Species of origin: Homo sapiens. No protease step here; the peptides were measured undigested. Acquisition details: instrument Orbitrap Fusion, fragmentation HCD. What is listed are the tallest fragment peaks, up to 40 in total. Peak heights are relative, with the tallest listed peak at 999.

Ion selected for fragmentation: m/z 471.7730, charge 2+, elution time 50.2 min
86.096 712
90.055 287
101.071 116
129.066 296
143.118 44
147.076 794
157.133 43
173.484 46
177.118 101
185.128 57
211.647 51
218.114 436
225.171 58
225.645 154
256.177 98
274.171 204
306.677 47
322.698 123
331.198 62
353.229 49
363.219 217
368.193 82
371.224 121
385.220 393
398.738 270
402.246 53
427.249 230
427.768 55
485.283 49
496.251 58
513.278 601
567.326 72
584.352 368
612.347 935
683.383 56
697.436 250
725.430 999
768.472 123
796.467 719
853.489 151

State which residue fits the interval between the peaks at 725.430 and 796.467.
The observed gap, 71.037, agrees with the residue mass of alanine (A), 71.037.

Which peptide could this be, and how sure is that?
RLDQVIAGA
Probability correct: 99%

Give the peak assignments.
y1	90.055
y2	147.076
y3	218.114
y4	331.198
b3	385.220
b4	513.278
b5	612.347
b5++	306.677
b6	725.430
b6++	363.219
b7	796.467
b7++	398.738
b8	853.489
b8++	427.249
y2-H2O	129.066
b3-NH3	368.193
b4-NH3	496.251
a4	485.283
a5	584.352
a6	697.436
a7	768.472
int IA-CO	157.133
int IA	185.128
immonium L/I	86.096
immonium Q	101.071

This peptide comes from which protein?
Modulator of apoptosis 1 (MOAP1, Q96BY2), residues 294 to 302.